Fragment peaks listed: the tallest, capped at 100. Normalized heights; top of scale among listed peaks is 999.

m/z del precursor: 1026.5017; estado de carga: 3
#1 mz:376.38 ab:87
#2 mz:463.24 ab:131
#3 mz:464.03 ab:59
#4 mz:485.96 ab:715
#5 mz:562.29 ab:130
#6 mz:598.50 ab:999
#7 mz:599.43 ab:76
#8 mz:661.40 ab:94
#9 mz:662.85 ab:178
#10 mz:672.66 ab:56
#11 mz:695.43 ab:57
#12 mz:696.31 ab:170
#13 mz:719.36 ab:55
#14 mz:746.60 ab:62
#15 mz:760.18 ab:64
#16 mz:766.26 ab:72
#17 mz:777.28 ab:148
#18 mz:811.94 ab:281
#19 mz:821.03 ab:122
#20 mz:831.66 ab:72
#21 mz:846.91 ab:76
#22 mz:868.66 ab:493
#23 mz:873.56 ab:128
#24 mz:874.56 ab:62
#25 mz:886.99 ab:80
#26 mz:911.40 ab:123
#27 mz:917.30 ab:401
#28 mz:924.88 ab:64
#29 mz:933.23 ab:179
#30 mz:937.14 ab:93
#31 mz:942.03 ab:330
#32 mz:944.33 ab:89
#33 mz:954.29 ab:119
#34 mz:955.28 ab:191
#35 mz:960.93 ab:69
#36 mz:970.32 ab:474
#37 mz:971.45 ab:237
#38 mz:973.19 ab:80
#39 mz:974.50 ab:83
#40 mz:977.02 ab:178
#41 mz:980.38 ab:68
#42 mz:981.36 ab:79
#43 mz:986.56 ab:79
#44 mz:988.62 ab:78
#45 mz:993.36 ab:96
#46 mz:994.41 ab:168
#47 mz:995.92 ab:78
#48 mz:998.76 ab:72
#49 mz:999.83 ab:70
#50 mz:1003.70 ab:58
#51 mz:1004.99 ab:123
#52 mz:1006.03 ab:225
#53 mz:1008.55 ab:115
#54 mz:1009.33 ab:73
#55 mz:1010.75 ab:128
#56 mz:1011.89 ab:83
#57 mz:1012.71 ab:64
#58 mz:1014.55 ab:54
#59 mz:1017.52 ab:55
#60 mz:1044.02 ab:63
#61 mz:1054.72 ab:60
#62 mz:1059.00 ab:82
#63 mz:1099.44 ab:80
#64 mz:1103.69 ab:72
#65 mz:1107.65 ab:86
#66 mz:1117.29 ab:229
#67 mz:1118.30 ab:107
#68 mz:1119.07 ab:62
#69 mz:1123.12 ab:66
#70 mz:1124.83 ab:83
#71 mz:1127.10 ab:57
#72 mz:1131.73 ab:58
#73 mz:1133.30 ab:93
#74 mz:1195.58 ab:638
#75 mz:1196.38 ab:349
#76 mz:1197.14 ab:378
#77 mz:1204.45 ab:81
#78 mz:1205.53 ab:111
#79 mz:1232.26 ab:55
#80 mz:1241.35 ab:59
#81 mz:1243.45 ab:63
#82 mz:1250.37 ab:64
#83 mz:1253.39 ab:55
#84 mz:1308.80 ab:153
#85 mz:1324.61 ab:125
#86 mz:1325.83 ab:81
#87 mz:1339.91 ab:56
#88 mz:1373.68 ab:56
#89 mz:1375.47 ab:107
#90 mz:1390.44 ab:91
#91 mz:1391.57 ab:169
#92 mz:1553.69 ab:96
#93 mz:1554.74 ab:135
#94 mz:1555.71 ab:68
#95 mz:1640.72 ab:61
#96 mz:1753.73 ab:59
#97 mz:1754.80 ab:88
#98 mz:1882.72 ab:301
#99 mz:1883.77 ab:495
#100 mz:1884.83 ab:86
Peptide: (+229.16)-WYDMEYSGEYSLEPQPPDVVSK(+229.16)
Assignment confidence: firm
Alternative assignments: none
Molecular formula: C135[13C]8H207N27[15N]2O44S; Calculated mass: 3076.4782 Da; Bonds covered: 15 of 21; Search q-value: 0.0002; Protein's organism: Mus musculus; Observed mass: 3076.483 Da; Order taken from the database: W1-M4, G8-E9, P14-Q15, P17-D18
Peaks accounted for:
mz,ion
598.50,y9^2+
485.96,y7^2+
1195.58,y9
868.66,b12-18^2+
970.32,y7
942.03,b13^2+
1882.72,b13
811.94,b11-18^2+
971.45,y7 13C
1117.29,b6
662.85,y10^2+
777.28,b10^2+
463.24,y2
562.29,y3
873.56,y6
1324.61,y10
821.03,b11^2+
954.29,b5
1118.30,b6 13C
1553.69,b10
661.40,y4
1390.44,b9
376.38,y1
1204.45,b7
1099.44,b6-18
1243.45,b8-18
874.56,y6 13C
1640.72,b11
1753.73,b12
1127.10,y18^2+
719.36,y11^2+

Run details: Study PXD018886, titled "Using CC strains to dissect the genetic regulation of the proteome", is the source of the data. This one is from Mus musculus. The sample: material: liver; strain: Collaborative Cross inbred strains (mixed); mixed: 10 Collaborative Cross mice of both sexes plus pooled reference channel. Cleaved with trypsin. Instrument: Orbitrap Fusion Lumos (fragmentation by CID). Fragment m/z values are accurate only to about 0.5.